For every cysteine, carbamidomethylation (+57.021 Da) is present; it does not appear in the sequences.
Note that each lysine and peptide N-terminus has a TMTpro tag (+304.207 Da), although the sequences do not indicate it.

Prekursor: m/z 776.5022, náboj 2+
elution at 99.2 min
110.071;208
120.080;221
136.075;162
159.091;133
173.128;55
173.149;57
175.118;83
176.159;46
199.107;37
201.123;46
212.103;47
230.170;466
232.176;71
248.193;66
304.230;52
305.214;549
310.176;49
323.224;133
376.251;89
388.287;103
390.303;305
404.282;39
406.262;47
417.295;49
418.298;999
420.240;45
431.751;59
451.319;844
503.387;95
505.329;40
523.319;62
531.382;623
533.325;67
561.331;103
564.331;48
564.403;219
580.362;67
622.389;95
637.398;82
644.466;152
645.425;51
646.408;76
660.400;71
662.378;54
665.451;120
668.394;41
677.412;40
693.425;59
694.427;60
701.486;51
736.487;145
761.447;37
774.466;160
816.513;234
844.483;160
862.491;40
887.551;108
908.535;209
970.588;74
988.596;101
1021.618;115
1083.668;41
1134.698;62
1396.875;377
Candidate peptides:
1) LIIGDATLK: very strong
PTMs: only the fixed ones
Chemical formula: C59[13C]14H128N12[15N]4O19
Theoretical neutral mass: 1550.9893 Da
Mass error: +0.4 ppm
Protein's organism: Mus musculus
Observed mass: 1550.990 Da
Specificity: one end was not made by the enzyme
Peak identities: 305.214 = intact tag | 390.303 = a1 | 418.298 = b1 | 451.319 = y1 | 503.387 = a2 | 531.382 = b2 | 564.403 = y2 | 644.466 = b3 | 665.451 = y3 | 701.486 = b4 | 736.487 = y4 | 816.513 = b5 | 887.551 = b6 | 908.535 = y6 | 970.588 = b7-H2O | 988.596 = b7 | 1021.618 = y7 | 1083.668 = b8-H2O | 1134.698 = y8

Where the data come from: The sample was prepared from Mus musculus. The sample: material: chondrocytes; extract: total protein (unenriched); fraction: 05. Proteolytic enzyme: trypsin. Analysis was carried out on Orbitrap Fusion Lumos.